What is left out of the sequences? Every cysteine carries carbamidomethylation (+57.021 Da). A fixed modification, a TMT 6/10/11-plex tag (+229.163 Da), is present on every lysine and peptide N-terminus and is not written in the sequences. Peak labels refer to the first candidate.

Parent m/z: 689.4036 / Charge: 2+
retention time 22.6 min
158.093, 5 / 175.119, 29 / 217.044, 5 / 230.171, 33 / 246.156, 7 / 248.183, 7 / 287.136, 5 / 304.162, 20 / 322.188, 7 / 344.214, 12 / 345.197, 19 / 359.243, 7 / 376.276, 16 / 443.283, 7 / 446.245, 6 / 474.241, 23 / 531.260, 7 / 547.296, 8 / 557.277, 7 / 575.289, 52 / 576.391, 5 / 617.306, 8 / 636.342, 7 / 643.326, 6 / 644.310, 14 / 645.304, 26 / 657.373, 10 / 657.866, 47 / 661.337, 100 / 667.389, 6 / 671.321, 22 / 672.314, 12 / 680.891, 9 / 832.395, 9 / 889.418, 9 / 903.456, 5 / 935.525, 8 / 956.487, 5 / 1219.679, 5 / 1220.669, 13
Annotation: 376.276: y1, 576.391: y3, 935.525: y6, 344.214: b1, 443.283: b2, 903.456: b6, 680.891: p-NH3++, 230.171: tag ion
Proposed sequence: NVTEETVK
Assignment confidence: strong, 90%
Monoisotopic mass: 1376.7917 Da
Precursor mass error: +0.7 ppm
Backbone bonds with an ion: 5 of 7
From protein: Phosphatidylinositol-3,4,5-trisphosphate-dependent Rac exchange factor 2 (Prex2, A0ABK0L6V7)
Species: Rattus norvegicus
Neutral mass: 1376.793 Da
Order taken from the database: T3-E5

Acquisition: Source species: Rattus norvegicus. Experimental condition: material: adenohypophysis; multiplexed conditions: negative control and GnRH (gonadorelin) treated. Protease used: trypsin. Instrument: Q Exactive HF, HCD.